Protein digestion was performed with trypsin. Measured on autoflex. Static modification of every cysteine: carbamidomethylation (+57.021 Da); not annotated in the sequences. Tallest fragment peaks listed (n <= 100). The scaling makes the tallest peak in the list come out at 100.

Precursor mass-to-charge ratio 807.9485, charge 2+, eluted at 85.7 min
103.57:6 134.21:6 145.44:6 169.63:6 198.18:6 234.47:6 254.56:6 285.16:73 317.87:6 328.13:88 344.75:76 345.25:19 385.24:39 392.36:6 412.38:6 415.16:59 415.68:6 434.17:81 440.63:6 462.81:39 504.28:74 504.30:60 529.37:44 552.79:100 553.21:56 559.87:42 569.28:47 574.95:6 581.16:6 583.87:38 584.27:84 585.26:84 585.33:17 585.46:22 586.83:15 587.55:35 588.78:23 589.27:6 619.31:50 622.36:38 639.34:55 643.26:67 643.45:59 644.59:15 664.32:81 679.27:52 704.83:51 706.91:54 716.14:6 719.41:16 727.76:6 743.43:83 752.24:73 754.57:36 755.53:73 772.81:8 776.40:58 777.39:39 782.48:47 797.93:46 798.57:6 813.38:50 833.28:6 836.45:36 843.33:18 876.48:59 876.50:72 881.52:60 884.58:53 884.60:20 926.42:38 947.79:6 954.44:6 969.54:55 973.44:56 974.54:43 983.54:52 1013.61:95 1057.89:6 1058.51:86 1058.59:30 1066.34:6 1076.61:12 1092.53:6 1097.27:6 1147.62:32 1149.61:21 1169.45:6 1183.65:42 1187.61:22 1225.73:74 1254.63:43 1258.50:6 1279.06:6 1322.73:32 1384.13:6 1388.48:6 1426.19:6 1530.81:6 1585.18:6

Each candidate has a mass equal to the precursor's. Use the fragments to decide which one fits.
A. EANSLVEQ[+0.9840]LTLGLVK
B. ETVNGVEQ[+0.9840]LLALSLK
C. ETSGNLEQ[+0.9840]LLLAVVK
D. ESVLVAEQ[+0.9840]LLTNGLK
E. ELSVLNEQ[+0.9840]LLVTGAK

It's C: ETSGNLEQ[+0.9840]LLLAVVK.

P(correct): 99%
Matched peaks: y9 (1013.61) | b6-H2O (584.27) | y14^2+ (743.43) | y7 (755.53) | b9 (973.44) | y8 (884.58) | y5 (529.37) | y3 (345.25) | b8-NH3 (843.33)